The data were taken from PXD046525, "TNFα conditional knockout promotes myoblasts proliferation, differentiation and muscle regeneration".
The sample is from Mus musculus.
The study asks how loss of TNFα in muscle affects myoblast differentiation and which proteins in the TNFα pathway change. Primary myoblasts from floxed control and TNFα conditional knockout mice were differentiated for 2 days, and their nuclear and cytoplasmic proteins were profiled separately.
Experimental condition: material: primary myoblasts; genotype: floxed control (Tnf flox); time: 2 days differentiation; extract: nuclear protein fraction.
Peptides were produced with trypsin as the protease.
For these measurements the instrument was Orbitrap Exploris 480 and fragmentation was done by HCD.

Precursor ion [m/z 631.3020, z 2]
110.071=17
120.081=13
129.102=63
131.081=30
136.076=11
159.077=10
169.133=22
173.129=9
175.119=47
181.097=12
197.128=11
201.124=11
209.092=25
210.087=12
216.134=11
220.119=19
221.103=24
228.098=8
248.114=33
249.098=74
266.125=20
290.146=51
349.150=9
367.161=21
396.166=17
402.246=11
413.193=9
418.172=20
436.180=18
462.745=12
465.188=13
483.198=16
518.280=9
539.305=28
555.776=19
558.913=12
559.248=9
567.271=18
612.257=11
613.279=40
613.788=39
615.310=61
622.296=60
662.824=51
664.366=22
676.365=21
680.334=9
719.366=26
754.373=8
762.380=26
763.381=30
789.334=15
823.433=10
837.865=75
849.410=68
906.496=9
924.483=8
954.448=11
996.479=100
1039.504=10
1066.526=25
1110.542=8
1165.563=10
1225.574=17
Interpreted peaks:
996.48	y8+
249.10	b2-NH3+
849.41	y7+
615.31	y5+
622.30	parent-H2O++
290.15	y2+
175.12	y1+
248.11	b2-H2O+
762.38	y6+
266.13	b2+
567.27	y9++
396.17	b3-NH3+
110.07	H immonium
483.20	b4-NH3+
120.08	F immonium
954.45	b8-H2O+
413.19	b3+
Possible peptides:
- QHFSFPLDDR | 99%
Modified residues: none
Formula: C57H80N16O17
Theoretical neutral mass: 1260.5887 Da
Intensity explained: 42%
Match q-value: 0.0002